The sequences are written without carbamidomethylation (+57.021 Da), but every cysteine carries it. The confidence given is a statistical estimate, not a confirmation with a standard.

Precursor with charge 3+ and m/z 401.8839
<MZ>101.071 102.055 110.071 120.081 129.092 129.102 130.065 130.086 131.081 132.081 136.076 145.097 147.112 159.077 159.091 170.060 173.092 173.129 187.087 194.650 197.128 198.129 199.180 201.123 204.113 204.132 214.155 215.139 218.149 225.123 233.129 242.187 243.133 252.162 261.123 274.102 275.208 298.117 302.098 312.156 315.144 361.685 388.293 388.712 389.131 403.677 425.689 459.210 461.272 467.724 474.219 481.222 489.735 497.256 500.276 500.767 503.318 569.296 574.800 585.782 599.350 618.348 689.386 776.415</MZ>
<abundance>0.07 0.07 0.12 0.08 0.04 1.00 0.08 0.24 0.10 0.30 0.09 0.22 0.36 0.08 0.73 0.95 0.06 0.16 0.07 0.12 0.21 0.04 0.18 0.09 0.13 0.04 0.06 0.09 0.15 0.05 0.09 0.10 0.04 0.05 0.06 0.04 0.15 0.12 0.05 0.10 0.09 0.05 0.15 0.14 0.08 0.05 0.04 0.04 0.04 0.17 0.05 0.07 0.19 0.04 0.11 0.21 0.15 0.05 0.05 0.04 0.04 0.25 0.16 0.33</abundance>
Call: WQLSADDLKK - confident, 99%
PTMs: none
Molecular formula: C54H86N14O17
Error: +0.3 ppm
Intensity explained: 50%
Bonds covered: 8 of 9
Protein: 2',3'-cyclic-nucleotide 3'-phosphodiesterase (CNP, P09543)
Location: 167-176
Organism: Homo sapiens
Precursor neutral mass: 1202.630 Da
Peptide ends: one end was not made by the enzyme
Ion assignments: y1 147.11, y2 275.21, y3 388.29, y3++ 194.65, y4 503.32, y4++ 252.16, y5 618.35, y6 689.39, y7 776.42, y7++ 388.71, b2 315.14, y1-H2O 129.10, y1-NH3 130.09, y9-H2O++ 500.28, y9-NH3++ 500.77, b2-NH3 298.12, b4-H2O 497.26, internal SAD 274.10, internal ADD 302.10, internal SADD 389.13, Imm-Q 101.07, Imm-W 159.09

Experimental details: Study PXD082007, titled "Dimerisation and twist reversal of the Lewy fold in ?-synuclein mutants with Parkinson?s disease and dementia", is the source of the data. Biological source: Homo sapiens. The sample: material: brain; extract: sarkosyl-insoluble fraction; clinical group: Parkinson's disease; method: label-free LC-MS/MS, Q Exactive Plus. The proteins had been digested by trypsin. How were the ions fragmented? By HCD.